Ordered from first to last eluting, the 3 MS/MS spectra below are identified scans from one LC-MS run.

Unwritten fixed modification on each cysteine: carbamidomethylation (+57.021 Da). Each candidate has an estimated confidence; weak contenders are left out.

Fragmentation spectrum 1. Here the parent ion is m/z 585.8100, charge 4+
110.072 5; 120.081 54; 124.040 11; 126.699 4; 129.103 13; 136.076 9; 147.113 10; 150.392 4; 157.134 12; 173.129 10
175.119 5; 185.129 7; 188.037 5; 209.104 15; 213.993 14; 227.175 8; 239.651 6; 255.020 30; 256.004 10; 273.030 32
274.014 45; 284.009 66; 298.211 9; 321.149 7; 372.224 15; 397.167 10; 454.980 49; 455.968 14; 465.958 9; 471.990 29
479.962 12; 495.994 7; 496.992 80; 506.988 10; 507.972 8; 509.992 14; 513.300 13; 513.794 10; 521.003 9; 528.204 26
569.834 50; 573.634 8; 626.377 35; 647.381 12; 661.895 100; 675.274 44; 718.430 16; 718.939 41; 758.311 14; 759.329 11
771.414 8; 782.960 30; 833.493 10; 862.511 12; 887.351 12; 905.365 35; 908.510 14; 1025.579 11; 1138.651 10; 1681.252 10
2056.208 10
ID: AHMGMFTELAILYSKFKPQK (confidence 0.99)
PTMs: none
Theoretical neutral mass: 2339.2170 Da
Explained intensity: 50%
Backbone bonds with an ion: 14 of 19
Ion assignments:
m/z 110.072: H immonium
m/z 120.081: F immonium
m/z 129.103: y1-H2O
m/z 136.076: Y immonium
m/z 147.113: y1
m/z 157.134: LA-CO internal
m/z 185.129: LA internal
m/z 209.104: b2
m/z 227.175: IL internal
m/z 298.211: LAI internal
m/z 372.224: y3
m/z 397.167: b4
m/z 513.300: y8++
m/z 528.204: b5
m/z 569.834: y9++
m/z 626.377: y10++
m/z 647.381: y5
m/z 661.895: y11++
m/z 675.274: b6
m/z 718.430: y12++
m/z 758.311: b7-H2O
m/z 782.960: y13++
m/z 833.493: y14++
m/z 862.511: y7
m/z 887.351: b8-H2O
m/z 905.365: b8
m/z 1025.579: y8
m/z 1138.651: y9

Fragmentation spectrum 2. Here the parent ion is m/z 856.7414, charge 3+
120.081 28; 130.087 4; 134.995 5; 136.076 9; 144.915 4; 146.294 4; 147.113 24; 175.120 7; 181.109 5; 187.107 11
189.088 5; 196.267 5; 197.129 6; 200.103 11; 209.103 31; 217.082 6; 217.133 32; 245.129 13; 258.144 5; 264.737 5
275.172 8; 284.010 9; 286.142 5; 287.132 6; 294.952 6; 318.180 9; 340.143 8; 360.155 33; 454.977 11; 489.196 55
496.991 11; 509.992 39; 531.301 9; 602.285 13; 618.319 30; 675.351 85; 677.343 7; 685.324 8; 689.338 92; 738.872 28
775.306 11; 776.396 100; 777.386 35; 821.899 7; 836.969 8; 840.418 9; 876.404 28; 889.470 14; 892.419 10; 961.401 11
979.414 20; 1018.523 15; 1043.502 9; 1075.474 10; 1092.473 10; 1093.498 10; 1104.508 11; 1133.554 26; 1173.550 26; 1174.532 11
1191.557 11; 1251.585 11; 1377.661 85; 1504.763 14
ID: SESNEDLFGLVPFDEITGSQQQK (confidence 0.99)
PTMs: none
Theoretical neutral mass: 2567.2027 Da
Explained intensity: 69%
Backbone bonds with an ion: 13 of 22
Species: Homo sapiens
Ion assignments:
m/z 120.081: F immonium
m/z 130.087: y1-NH3
m/z 147.113: y1
m/z 189.088: a2
m/z 197.129: VP internal
m/z 217.082: b2
m/z 217.133: PF-CO internal
m/z 245.129: PF internal
m/z 258.144: y2-NH3
m/z 275.172: y2
m/z 318.180: LFG internal
m/z 360.155: PFD internal
m/z 489.196: PFDE internal
m/z 602.285: PFDEI internal
m/z 618.319: y5
m/z 675.351: y6
m/z 689.338: y12++
m/z 738.872: y13++
m/z 775.306: b7
m/z 776.396: y7
m/z 889.470: y8
m/z 961.401: b9-H2O
m/z 979.414: b9
m/z 1018.523: y9
m/z 1075.474: b10-NH3
m/z 1092.473: b10
m/z 1133.554: y10
m/z 1173.550: b11-H2O
m/z 1174.532: b11-NH3
m/z 1191.557: b11
m/z 1377.661: y12

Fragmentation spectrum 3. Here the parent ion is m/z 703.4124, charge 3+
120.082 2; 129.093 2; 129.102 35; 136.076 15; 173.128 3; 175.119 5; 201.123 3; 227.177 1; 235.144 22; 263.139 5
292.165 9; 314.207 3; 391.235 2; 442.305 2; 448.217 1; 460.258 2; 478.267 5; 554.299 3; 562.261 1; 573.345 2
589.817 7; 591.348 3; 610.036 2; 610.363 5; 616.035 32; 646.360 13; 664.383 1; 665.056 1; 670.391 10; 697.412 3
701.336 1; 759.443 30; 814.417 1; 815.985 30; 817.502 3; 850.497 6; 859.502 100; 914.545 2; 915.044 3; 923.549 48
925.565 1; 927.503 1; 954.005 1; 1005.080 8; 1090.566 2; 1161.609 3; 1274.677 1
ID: VYKSLLLLAYLIRNGSER (confidence 0.99)
PTMs: none
Theoretical neutral mass: 2107.2154 Da
Explained intensity: 88%
Backbone bonds with an ion: 11 of 17
Species: Homo sapiens
Ion assignments:
m/z 136.076: Y immonium
m/z 173.128: SL-CO internal
m/z 175.119: y1
m/z 201.123: SL internal
m/z 227.177: LL internal
m/z 235.144: a2
m/z 263.139: b2
m/z 292.165: YK internal
m/z 314.207: SLL internal
m/z 391.235: b3
m/z 442.305: KSLL internal
m/z 448.217: y4
m/z 460.258: b4-H2O
m/z 478.267: b4
m/z 554.299: y9++
m/z 562.261: y5
m/z 573.345: b5-H2O
m/z 589.817: y10++
m/z 591.348: b5
m/z 616.035: y16+++
m/z 646.360: y11++
m/z 670.391: y17+++
m/z 697.412: precursor-H2O+++
m/z 701.336: y6-NH3
m/z 759.443: y13++
m/z 814.417: y7-NH3
m/z 815.985: y14++
m/z 850.497: y15-H2O++
m/z 859.502: y15++
m/z 914.545: y16-H2O++
m/z 915.044: y16-NH3++
m/z 923.549: y16++
m/z 927.503: y8-NH3
m/z 1005.080: y17++
m/z 1090.566: y9-NH3
m/z 1161.609: y10-NH3
m/z 1274.677: y11-NH3

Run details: The sample was sourced from Homo sapiens. Proteins were subjected to digestion with trypsin. Tandem mass spectra were obtained by HCD.